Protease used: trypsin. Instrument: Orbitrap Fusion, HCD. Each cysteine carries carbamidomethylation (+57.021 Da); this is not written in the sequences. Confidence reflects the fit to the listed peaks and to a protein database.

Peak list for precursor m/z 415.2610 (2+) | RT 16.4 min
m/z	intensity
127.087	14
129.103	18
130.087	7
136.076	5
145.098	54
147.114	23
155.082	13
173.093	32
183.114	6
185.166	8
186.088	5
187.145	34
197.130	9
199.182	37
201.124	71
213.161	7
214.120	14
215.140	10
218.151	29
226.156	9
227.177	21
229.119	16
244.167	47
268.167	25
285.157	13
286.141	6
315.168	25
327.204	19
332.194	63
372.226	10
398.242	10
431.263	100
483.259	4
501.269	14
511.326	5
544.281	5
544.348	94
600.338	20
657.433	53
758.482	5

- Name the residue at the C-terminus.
  Lysine, symbol K.

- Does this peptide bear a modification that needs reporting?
  No reportable modification.

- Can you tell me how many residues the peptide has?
  8 residues long.

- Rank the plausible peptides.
  ATLIVNAK, 99%

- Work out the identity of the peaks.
  y1-H2O (129.103), y1-NH3 (130.087), a2 (145.098), y1 (147.114), b2-H2O (155.082), b2 (173.093), IV-CO internal (185.166), NA internal (186.088), TL-CO internal (187.145), TL-H2O internal (197.130), LI-CO internal (199.182), y2-NH3 (201.124), IV internal (213.161), VN internal (214.120), TL internal (215.140), y2 (218.151), LI internal (227.177), b3-H2O (268.167), VNA internal (285.157), y3-NH3 (315.168), IVN internal (327.204), y3 (332.194), IVNA internal (398.242), y4 (431.263), y5 (544.348), y6 (657.433), y7 (758.482)

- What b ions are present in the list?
  b2.